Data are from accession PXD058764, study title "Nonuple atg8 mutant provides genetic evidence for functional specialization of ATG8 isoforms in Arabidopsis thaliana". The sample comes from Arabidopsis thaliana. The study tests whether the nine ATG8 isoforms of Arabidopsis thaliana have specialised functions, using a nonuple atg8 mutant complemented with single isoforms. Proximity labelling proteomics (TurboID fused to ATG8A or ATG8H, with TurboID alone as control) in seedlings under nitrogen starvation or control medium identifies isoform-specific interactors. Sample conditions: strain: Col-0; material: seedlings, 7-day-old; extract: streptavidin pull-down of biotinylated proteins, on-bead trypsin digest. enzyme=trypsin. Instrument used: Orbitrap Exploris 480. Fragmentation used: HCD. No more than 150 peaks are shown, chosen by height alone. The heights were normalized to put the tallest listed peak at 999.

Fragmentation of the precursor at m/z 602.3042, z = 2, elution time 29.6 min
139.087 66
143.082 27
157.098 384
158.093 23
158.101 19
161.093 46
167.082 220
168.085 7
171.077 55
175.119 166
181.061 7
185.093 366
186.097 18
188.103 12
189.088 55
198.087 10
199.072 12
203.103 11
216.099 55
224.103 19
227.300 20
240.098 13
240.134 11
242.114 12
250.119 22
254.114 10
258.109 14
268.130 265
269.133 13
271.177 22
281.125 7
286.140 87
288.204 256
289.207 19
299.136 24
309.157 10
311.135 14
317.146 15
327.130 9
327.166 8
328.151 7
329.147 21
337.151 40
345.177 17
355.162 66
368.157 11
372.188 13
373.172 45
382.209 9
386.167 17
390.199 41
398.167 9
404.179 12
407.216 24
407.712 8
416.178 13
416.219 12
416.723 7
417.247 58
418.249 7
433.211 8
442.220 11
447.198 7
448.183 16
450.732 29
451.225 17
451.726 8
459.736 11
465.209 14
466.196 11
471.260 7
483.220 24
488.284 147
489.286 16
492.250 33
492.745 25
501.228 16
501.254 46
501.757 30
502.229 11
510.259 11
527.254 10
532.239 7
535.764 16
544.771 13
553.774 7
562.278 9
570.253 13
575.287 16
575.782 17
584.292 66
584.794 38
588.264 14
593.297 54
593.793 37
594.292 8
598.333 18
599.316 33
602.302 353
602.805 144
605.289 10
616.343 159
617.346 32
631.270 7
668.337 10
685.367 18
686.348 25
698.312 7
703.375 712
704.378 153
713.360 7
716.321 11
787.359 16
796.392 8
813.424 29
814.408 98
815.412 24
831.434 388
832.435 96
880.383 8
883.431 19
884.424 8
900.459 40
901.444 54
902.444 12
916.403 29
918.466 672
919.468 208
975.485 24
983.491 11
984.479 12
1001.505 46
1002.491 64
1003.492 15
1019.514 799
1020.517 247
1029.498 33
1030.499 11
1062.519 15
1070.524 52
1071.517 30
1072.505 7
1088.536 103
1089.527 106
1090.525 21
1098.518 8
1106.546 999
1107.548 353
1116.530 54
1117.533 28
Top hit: PSTSQSQAELR
Probability: 99%
Alternative assignments: n/a
Modifications: none | Theoretical neutral mass: 1202.5891 Da | Error: +3.9 ppm | Matched intensity: 89% | Neutral mass: 1202.594 Da
Fragment ions:
157.098: a2
158.093: y1-NH3
158.101: a2 iso1
161.093: int(ST-CO)
167.082: b2-H2O
168.085: b2-H2O iso1
171.077: int(ST-H2O)
175.119: y1
185.093: b2
186.097: b2 iso1
188.103: int(SQ-CO)
189.088: int(ST)
198.087: int(SQ-H2O)
216.099: int(SQ)
268.130: b3-H2O
269.133: b3-H2O iso1
271.177: y2-NH3
286.140: b3
288.204: y2
289.207: y2 iso1
299.136: int(TSQ-H2O)
311.135: int(QAE-H2O)
317.146: int(TSQ)
329.147: int(QAE)
345.177: a4
355.162: b4-H2O
373.172: b4
404.179: int(STSQ)
407.216: y7-H2O++
407.712: y7-NH3++
416.178: int(SQAE)
416.219: y7++
416.723: y7++ iso1
417.247: y3
418.249: y3 iso1
450.732: y8-H2O++
451.225: y8-NH3++
451.726: y8-NH3++ iso1
459.736: y8++
471.260: y4-NH3
483.220: b5-H2O
488.284: y4
489.286: y4 iso1
501.228: b5
501.254: y9-H2O++
501.757: y9-H2O++ iso1
510.259: y9++
544.771: y10-H2O++
553.774: y10++
570.253: b6-H2O
588.264: b6
593.297: parent-H2O++
598.333: y5-H2O
599.316: y5-NH3
602.302: parent++
602.805: parent++ iso1
616.343: y5
617.346: y5 iso1
685.367: y6-H2O
686.348: y6-NH3
698.312: b7-H2O
703.375: y6
704.378: y6 iso1
716.321: b7
787.359: b8
813.424: y7-H2O
814.408: y7-NH3
815.412: y7-NH3 iso1
831.434: y7
832.435: y7 iso1
900.459: y8-H2O
901.444: y8-NH3
902.444: y8-NH3 iso1
916.403: b9
918.466: y8
919.468: y8 iso1
1001.505: y9-H2O
1002.491: y9-NH3
1003.492: y9-NH3 iso1
1019.514: y9
1020.517: y9 iso1
1088.536: y10-H2O
1089.527: y10-NH3
1090.525: y10-NH3 iso1
1106.546: y10
1107.548: y10 iso1